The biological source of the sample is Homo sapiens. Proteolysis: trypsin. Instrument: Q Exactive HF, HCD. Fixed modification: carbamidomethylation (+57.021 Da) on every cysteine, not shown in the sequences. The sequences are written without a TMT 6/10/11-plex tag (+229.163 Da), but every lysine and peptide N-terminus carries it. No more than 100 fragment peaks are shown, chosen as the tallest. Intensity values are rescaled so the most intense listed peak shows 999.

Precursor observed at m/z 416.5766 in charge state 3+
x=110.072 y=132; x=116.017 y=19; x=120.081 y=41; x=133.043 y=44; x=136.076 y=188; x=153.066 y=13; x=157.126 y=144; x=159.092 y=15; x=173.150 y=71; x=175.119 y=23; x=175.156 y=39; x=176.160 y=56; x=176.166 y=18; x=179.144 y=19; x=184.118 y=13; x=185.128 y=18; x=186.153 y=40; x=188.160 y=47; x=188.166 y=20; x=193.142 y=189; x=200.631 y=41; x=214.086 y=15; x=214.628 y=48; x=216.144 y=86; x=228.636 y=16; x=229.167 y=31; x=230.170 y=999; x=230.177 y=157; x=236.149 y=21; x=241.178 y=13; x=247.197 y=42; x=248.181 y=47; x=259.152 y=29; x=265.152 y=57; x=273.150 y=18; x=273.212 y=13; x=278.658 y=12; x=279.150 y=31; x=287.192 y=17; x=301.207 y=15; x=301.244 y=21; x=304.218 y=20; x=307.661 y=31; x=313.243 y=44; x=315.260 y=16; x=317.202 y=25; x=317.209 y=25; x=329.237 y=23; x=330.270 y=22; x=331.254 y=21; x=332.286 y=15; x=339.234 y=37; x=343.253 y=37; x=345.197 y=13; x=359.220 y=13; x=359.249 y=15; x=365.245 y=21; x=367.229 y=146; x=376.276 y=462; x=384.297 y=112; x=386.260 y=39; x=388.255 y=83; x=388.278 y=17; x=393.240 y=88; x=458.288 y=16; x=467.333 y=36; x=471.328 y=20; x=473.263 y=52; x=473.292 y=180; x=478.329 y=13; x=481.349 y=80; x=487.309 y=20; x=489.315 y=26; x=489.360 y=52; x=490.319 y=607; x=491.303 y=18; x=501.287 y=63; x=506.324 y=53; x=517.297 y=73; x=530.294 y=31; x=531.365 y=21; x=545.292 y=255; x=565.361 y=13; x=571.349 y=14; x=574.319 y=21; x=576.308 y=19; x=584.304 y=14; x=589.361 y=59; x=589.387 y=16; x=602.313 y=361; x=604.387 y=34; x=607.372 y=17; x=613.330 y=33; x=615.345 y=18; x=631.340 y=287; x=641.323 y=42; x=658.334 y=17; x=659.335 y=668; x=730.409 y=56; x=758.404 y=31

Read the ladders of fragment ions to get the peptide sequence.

Precursor (3+) at m/z 416.5766: neutral mass 1246.708 Da.

The y ions, taken from the C-terminus, build up from water plus a proton (19.018):
y1 376.276: +357.258 = K(+229.16)
y2 490.319: +114.043 = N
y3 589.387: +99.068 = V
From the last y ion to the intact peptide (MH+): 658.33 = a stretch that the mass alone does not identify

b series, read from the N-terminus, beginning at a proton (1.007):
b2 545.292: +544.285 = a gap that could be E + W, after taking off the terminal +229.16
b3 602.313: +57.021 = G
b4 659.335: +57.022 = G
b5 758.404: +99.069 = V
Last b ion to MH+ minus water: 471.30 = a gap that could be K(+229.16) + N

Result: (544.285 Da)GGVNK, incomplete where a mass is shown.

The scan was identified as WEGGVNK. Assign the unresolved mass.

544.285: (+229.16)-WE, 544.285 by calculation
Its calculated mass is 1246.708 Da, and the precursor gives 1246.708.

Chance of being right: 0.95
Peaks accounted for: W immonium 159.09 | whole tag 230.17 | y_1-NH3 359.25 | y_1 376.28 | a_1 388.26 | y_2-NH3 473.29 | y_2 490.32 | a_2 517.30 | b_2 545.29 | a_3 574.32 | b_3-H2O 584.30 | y_3 589.39 | b_3 602.31 | a_4 631.34 | b_4-H2O 641.32 | b_4 659.34 | a_5 730.41 | b_5 758.40